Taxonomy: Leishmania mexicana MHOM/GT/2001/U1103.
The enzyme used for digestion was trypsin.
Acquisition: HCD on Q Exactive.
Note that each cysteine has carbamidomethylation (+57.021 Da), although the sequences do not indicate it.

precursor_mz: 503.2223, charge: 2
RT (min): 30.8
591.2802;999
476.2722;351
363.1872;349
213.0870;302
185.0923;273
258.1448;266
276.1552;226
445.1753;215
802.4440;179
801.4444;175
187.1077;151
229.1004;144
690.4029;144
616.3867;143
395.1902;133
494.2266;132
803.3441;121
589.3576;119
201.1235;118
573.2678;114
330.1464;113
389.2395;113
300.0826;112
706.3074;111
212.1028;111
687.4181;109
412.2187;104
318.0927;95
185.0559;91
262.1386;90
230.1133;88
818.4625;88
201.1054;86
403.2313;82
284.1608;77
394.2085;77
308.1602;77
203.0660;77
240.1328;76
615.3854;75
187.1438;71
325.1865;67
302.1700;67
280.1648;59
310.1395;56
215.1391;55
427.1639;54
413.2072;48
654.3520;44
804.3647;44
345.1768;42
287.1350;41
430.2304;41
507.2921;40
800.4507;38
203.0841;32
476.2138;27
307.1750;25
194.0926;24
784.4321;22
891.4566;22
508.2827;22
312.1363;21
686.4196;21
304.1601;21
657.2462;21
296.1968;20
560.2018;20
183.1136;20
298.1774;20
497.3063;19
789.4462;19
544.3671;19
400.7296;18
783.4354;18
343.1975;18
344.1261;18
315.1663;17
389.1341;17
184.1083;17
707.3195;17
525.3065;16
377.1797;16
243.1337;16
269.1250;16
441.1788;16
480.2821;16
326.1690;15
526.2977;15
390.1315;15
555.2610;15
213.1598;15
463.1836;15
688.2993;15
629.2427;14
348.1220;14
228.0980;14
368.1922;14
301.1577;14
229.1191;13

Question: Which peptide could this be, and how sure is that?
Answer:
* AMPDPMTDK 99%

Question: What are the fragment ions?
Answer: y2 (262.1386), y3 (363.1872), y4 (494.2266), y5 (591.2802), y6 (706.3074), b2 (203.0841), y3-H2O (345.1768), y4-H2O (476.2138), y5-H2O (573.2678), y5-H2O^2 (287.1350), y6-H2O (688.2993), int PDP (310.1395), int PMT-H2O (312.1363), int PMT (330.1464), int MPD (344.1261), int MTD (348.1220), int MPDP (441.1788), int DPMT (445.1753)
Likely co-fragmented peptide: DSDALVVER [z=2] - b2 (203.0660), y2 (304.1601), b3 (318.0927), y3 (403.2313), y5 (615.3854), y6 (686.4196), y7 (801.4444)